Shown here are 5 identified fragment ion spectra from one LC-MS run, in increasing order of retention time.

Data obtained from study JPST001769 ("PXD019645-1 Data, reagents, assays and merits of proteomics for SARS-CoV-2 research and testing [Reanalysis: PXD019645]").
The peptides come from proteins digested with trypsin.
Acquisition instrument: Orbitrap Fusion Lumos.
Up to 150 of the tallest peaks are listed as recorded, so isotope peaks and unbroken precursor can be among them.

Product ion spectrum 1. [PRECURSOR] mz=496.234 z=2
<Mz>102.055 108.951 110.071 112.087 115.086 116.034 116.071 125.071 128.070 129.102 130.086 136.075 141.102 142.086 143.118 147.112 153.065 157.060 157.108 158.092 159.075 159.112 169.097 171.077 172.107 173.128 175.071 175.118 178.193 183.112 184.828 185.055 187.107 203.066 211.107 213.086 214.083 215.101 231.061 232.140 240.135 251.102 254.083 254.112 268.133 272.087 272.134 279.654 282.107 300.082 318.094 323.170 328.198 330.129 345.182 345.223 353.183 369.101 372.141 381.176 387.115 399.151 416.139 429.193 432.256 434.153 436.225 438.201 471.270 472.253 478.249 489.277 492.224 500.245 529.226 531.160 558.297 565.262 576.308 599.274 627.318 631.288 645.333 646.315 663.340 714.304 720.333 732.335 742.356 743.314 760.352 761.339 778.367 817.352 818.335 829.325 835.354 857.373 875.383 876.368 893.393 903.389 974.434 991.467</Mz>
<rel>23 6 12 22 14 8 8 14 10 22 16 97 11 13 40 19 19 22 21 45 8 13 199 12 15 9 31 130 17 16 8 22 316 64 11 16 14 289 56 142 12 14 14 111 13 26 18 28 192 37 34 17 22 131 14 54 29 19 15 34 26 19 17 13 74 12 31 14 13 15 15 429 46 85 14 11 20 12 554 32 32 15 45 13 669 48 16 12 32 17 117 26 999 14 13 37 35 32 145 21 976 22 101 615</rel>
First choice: RDLDMEGR
Chance of being right: 90%
Also possible: nothing close
Formula: C38H66N14O15S | Explained intensity: 8% | Backbone bonds with an ion: 6 of 7
Annotated peaks: 102.055 -> immonium E, 112.087 -> immonium R-NH3, 157.108 -> y1-H2O+, 158.092 -> y1-NH3+, 175.118 -> y1+, 232.140 -> y2+, 272.134 -> b2+, 472.253 -> a4+, 492.224 -> y4+, 500.245 -> b4+, 631.288 -> b5+, 720.333 -> y6+, 817.352 -> b7+, 818.335 -> y7-NH3+, 835.354 -> y7+

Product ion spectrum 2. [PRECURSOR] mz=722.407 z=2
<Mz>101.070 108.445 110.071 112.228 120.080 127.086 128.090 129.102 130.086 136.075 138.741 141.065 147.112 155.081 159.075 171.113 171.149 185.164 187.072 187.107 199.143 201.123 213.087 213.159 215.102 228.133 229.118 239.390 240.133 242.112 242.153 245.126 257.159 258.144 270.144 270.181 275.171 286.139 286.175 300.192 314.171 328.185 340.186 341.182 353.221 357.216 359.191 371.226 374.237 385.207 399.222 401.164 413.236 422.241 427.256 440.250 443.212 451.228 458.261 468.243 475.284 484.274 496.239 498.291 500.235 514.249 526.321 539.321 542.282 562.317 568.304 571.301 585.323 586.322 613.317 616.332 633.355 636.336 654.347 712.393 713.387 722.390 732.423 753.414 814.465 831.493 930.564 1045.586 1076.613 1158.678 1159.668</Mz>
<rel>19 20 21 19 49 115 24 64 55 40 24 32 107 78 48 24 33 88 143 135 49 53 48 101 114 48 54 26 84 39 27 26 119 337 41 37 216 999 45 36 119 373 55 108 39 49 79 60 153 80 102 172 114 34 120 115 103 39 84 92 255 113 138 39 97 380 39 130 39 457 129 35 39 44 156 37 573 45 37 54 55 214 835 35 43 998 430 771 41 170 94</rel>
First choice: ADVLDVVVASTVQK
Chance of being right: 99%
Also possible: nothing close
Formula: C63H110N16O22 | Explained intensity: 78% | Backbone bonds with an ion: 12 of 13
Annotated peaks: 101.070 -> immonium Q, 129.102 -> y1-H2O+, 130.086 -> y1-NH3+, 147.112 -> y1+, 159.075 -> a2+, 171.113 -> int. VA, 171.149 -> int. VV-CO, 185.164 -> int. VL-CO, 187.072 -> b2+, 187.107 -> int. DV-CO, 199.143 -> int. VV, 201.123 -> int. TV, 213.159 -> int. VL, 215.102 -> int. DV, 228.133 -> int. VQ, 229.118 -> int. LD, 257.159 -> y2-H2O+, 258.144 -> a3+, 270.181 -> int. VVA, 275.171 -> y2+, 286.139 -> b3+, 314.171 -> int. DVV, 328.185 -> int. DVL, 357.216 -> y3-NH3+, 359.191 -> int. VAST, 371.226 -> a4+, 374.237 -> y3+, 399.222 -> b4+, 413.236 -> int. DVVV, 427.256 -> int. VLDV, 443.212 -> int. DVLD, 458.261 -> y4-NH3+, 475.284 -> y4+, 496.239 -> b5-H2O+, 514.249 -> b5+, 562.317 -> y5+, 585.323 -> a6+, 613.317 -> b6+, 616.332 -> y6-NH3+, 633.355 -> y6+, 712.393 -> b7+, 732.423 -> y7+, 814.465 -> y8-NH3+, 831.493 -> y8+, 930.564 -> y9+, 1045.586 -> y10+, 1158.678 -> y11+

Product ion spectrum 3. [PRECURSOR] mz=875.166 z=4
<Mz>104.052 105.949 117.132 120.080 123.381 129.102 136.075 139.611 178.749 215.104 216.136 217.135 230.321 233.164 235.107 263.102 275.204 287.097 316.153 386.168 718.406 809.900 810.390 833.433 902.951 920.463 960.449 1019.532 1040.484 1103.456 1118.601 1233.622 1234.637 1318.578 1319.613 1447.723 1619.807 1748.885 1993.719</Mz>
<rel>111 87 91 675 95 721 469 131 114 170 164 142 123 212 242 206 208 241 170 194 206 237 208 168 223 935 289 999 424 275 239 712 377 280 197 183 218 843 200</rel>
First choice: SKPFSSFGMAYDFIDSVGNDVDVVSDSENIKK
Chance of being right: 90%
Also possible: nothing close
Formula: C154H233N37O54S | Explained intensity: 70% | Backbone bonds with an ion: 14 of 31
Annotated peaks: 104.052 -> immonium M, 120.080 -> immonium F, 129.102 -> y1-H2O+, 136.075 -> immonium Y, 215.104 -> int. DV, 216.136 -> b2+, 235.107 -> int. FS, 263.102 -> int. DF, 275.204 -> y2+, 287.097 -> int. GND, 386.168 -> int. VGND, 718.406 -> y6+, 809.900 -> y15++, 833.433 -> y7+, 902.951 -> y17++, 920.463 -> y8+, 960.449 -> y18++, 1019.532 -> y9+, 1040.484 -> b10+, 1118.601 -> y10+, 1233.622 -> y11+, 1318.578 -> b12+, 1447.723 -> y13+

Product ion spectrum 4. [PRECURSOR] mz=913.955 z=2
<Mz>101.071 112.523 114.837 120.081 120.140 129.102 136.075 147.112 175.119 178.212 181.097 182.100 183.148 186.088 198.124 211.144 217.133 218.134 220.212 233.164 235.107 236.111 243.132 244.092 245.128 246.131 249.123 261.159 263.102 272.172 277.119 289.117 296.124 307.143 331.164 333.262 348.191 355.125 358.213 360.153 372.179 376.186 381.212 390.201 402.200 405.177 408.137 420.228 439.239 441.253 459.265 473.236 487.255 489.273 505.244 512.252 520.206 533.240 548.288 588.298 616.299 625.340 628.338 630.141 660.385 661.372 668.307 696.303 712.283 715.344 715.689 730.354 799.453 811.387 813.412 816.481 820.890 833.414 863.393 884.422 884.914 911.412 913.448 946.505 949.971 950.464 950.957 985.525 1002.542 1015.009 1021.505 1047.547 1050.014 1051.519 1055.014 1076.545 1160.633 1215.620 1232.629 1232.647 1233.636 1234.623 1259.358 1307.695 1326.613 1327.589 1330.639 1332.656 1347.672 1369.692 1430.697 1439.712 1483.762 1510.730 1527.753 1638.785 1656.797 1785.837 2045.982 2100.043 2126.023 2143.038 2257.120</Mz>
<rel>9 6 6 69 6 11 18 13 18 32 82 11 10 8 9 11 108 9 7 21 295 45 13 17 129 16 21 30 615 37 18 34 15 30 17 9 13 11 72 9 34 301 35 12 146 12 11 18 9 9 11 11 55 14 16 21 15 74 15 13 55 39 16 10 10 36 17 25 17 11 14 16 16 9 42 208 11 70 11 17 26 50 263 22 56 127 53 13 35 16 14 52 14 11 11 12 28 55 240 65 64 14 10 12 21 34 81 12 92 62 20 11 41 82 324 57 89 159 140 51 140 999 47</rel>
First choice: FEQDFLTIGDLQLC[+57.0215]K
Chance of being right: 90%
Also possible: nothing close
Formula: C82H127N19O26S | Explained intensity: 7% | Backbone bonds with an ion: 13 of 14
Annotated peaks: 101.071 -> immonium Q, 120.081 -> immonium F, 129.102 -> y1-H2O+, 147.112 -> y1+, 249.123 -> a2+, 277.119 -> b2+, 307.143 -> y2+, 405.177 -> b3+, 420.228 -> y3+, 520.206 -> b4+, 548.288 -> y4+, 661.372 -> y5+, 833.414 -> y7+, 863.393 -> b7-H2O+, 946.505 -> y8+, 1047.547 -> y9+, 1051.519 -> b9+, 1160.633 -> y10+, 1307.695 -> y11+

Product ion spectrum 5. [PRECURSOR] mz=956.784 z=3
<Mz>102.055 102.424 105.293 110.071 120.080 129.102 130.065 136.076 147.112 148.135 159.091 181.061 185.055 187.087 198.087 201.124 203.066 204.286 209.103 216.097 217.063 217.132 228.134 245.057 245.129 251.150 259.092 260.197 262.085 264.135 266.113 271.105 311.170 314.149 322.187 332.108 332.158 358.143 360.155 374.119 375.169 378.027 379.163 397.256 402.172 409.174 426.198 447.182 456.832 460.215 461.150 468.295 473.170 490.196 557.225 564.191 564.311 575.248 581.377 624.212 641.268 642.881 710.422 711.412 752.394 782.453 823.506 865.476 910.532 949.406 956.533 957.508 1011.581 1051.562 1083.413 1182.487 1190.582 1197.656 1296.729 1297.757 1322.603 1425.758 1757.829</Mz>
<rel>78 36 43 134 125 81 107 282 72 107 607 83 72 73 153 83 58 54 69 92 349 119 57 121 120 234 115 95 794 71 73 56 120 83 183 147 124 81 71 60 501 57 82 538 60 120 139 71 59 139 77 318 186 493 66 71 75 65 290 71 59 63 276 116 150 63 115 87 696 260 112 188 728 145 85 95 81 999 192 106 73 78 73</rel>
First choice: M[+15.9949]NLDPFSQYSDEEVWTSLELAHLK
Chance of being right: 99%
Also possible: nothing close
Formula: C128H190N30O43S | Explained intensity: 77% | Backbone bonds with an ion: 16 of 23
Annotated peaks: 102.055 -> immonium E, 110.071 -> immonium H, 120.080 -> immonium F, 129.102 -> y1-H2O+, 136.076 -> immonium Y, 147.112 -> y1+, 159.091 -> immonium W, 185.055 -> int. SD-H2O, 198.087 -> b2-CH4SO+, 201.124 -> int. SL, 203.066 -> int. SD, 209.103 -> int. AH, 216.097 -> int. SQ, 217.132 -> int. PF-CO, 228.134 -> int. NL, 245.057 -> b2-NH3+, 245.129 -> int. PF, 251.150 -> int. HL, 259.092 -> int. EE, 260.197 -> y2+, 262.085 -> b2+, 311.170 -> b3-CH4SO+, 314.149 -> int. PFS-H2O, 322.187 -> int. LAH, 332.108 -> int. SDE, 332.158 -> int. PFS, 358.143 -> b3-NH3+, 360.155 -> int. DPF, 374.119 -> int. DEE, 375.169 -> b3+, 379.163 -> int. SQY, 397.256 -> y3+, 426.198 -> b4-CH4SO+, 460.215 -> int. PFSQ, 461.150 -> int. SDEE, 468.295 -> y4+, 473.170 -> b4-NH3+, 490.196 -> b4+, 581.377 -> y5+, 710.422 -> y6+, 823.506 -> y7+, 910.532 -> y8+, 949.406 -> b8+, 1011.581 -> y9+, 1182.487 -> b10-NH3+, 1197.656 -> y10+, 1296.729 -> y11+, 1425.758 -> y12+